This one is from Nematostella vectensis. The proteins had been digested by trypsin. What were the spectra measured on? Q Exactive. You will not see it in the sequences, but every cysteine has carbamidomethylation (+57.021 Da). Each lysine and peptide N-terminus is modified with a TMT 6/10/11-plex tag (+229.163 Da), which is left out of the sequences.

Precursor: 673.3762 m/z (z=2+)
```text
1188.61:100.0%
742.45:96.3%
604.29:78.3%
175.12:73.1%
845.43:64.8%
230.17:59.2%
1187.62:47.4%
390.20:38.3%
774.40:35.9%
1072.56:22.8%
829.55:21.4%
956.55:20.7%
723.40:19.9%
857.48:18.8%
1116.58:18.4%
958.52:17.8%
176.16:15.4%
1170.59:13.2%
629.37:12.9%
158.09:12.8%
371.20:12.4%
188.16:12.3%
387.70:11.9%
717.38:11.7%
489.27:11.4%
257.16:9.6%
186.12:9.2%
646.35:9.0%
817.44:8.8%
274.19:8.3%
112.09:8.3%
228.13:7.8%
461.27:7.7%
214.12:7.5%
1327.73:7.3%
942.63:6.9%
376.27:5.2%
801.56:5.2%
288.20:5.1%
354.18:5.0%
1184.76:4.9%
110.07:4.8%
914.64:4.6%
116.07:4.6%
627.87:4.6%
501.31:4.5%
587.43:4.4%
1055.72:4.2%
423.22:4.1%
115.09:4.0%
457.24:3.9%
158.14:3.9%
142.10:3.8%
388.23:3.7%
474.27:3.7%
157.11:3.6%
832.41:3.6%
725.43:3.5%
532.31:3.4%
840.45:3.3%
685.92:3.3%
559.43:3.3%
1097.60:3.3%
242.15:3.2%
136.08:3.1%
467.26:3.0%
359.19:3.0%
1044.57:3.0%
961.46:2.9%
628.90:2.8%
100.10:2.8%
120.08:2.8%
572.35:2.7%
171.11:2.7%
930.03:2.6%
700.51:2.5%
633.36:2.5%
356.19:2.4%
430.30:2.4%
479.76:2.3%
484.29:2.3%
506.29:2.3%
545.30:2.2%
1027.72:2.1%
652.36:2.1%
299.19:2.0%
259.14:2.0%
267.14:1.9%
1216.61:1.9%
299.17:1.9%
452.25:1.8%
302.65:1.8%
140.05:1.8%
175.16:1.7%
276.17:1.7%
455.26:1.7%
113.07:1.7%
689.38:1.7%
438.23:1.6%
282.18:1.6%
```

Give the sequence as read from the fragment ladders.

For precursor m/z 673.3762 and charge 2+: neutral mass 1344.738 Da.

From a start of water plus a proton (19.018), the y ions read from the C-terminal end:
y1 175.12: +156.10 = R
y2 274.19: +99.07 = V
y3 388.23: +114.04 = N
y4 501.31: +113.08 = L/I
y5 572.35: +71.04 = A
y6 629.37: +57.02 = G
y7 742.45: +113.08 = L/I
y8 857.48: +115.03 = D
y9 956.55: +99.07 = V
Gap from the last y ion to MH+: 389.20 = C(+57.02) with the terminal +229.16

Here is the b series, read from the N-terminus and starting from a proton (1.007):
b1 390.20: +389.19 = C(+57.02) with the terminal +229.16
b2 489.27: +99.07 = V
b3 604.29: +115.02 = D
b4 717.38: +113.09 = L/I
b5 774.40: +57.02 = G
b6 845.43: +71.03 = A
b7 958.52: +113.09 = L/I
b8 1072.56: +114.04 = N
Gap from the last b ion to MH+ - H2O: 255.17 = a mass that would fit R + V

The spectrum is assigned to CVDLGALNVR, calculated mass 1344.739 Da. Caveat: nothing in these steps tells L from I.

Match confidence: confident, 99%
Peak annotations:
m/z 175.12: y1 +R
m/z 274.19: y2 +V
m/z 388.23: y3 +N
m/z 501.31: y4 +L
m/z 572.35: y5 +A
m/z 629.37: y6 +G
m/z 742.45: y7 +L
m/z 857.48: y8 +D
m/z 956.55: y9 +V
m/z 390.20: b1 +C
m/z 489.27: b2 +V
m/z 604.29: b3 +D
m/z 717.38: b4 +L
m/z 774.40: b5 +G
m/z 845.43: b6 +A
m/z 958.52: b7 +L
m/z 1072.56: b8 +N
m/z 157.11: y1-H2O
m/z 158.09: y1-NH3
m/z 257.16: y2-NH3
m/z 371.20: y3-NH3
m/z 484.29: y4-NH3
m/z 725.43: y7-NH3
m/z 840.45: y8-NH3
m/z 461.27: a2
m/z 689.38: a4
m/z 817.44: a6
m/z 1044.57: a8
m/z 171.11: internal LG
m/z 186.12: internal NV-CO
m/z 214.12: internal NV
m/z 228.13: internal LN
m/z 242.15: internal LGA
m/z 299.17: internal ALN
m/z 356.19: internal GALN
m/z 112.09: Imm-R-NH3
m/z 230.17: whole tag